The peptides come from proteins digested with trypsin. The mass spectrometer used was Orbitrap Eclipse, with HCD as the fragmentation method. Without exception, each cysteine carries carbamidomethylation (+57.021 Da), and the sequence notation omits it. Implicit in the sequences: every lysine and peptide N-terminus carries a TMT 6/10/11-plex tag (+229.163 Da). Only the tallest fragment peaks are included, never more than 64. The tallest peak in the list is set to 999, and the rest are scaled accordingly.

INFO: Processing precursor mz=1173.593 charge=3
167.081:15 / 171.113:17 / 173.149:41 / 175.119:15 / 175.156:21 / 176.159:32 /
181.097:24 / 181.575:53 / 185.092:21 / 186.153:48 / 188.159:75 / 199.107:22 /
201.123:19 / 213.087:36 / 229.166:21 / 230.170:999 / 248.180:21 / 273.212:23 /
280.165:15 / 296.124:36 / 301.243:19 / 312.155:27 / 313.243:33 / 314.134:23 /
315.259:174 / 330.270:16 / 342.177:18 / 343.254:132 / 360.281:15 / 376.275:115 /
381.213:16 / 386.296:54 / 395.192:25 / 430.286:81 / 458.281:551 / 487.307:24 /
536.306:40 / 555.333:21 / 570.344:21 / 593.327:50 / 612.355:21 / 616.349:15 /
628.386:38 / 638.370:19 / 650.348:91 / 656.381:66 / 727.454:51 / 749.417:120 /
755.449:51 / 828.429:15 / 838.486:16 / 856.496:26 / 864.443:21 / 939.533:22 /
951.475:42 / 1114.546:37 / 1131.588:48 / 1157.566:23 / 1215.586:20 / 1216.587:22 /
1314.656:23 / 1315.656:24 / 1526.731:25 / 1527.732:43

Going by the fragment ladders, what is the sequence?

Converting the precursor at m/z 1173.593 (3+) to neutral mass gives 3517.757 Da.

The y ions, taken from the C-terminus, build up from water plus a proton (19.018):
y1 376.275: +357.257 = K(+229.16)
y2 536.306: +160.031 = C(+57.02)
y3 593.327: +57.021 = G
y4 650.348: +57.021 = G
y5 749.417: +99.069 = V
y6 864.443: +115.026 = D
y7 951.475: +87.032 = S
y8 1114.546: +163.071 = Y
y9 1215.586: +101.040 = T
y10 1314.656: +99.070 = V
y12 1526.731: +212.075 = possibly D + P (order not shown)
MH+ - last y ion: 1992.03 = a gap, not read here

In the b series, reading runs from the N-terminus and begins at a proton (1.007):
b1 343.254: +342.247 = L/I with the terminal +229.16
b2 458.281: +115.027 = D
b3 555.333: +97.052 = P
b4 656.381: +101.048 = T
b5 755.449: +99.068 = V
b6 856.496: +101.047 = T

From b 856.496, y 1526.731 and the neutral mass: 1136.54 = a gap, not read here

Reading, N- to C-terminus: LDPTVT[gap 1136.54][gap 212.075]VTYSDVGGCK (unresolved stretches are given as masses). I and L are not distinguished.

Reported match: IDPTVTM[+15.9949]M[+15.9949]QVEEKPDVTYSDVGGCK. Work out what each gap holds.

Gap 1136.54 -> M[+15.9949]M[+15.9949]QVEEK[+229.1629] (1136.541)
Gap 212.075 -> PD (212.080)
Total: 3517.760 Da calculated, 3517.757 Da from the precursor.

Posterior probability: 99%
Peak identities: 376.28: y(1), 536.31: y(2), 593.33: y(3), 650.35: y(4), 749.42: y(5), 864.44: y(6), 951.48: y(7), 1114.55: y(8), 1215.59: y(9), 1314.66: y(10), 1526.73: y(12), 343.25: b(1), 458.28: b(2), 555.33: b(3), 656.38: b(4), 755.45: b(5), 856.50: b(6), 638.37: b(4)-H2O, 838.49: b(6)-H2O, 939.53: b(7)-CH4SO, 315.26: a(1), 430.29: a(2), 628.39: a(4), 727.45: a(5), 171.11: internal PT-CO, 181.10: internal PT-H2O, 185.09: internal DP-CO, 199.11: internal PT, 201.12: internal TV, 213.09: internal DP, 296.12: internal DPT-H2O, 312.16: internal PDV, 314.13: internal DPT, 487.31: internal EK, 570.34: internal KPD, 616.35: internal EEK, 230.17: tag ion, 1216.59: y(9) iso1, 1315.66: y(10) iso1, 1527.73: y(12) iso1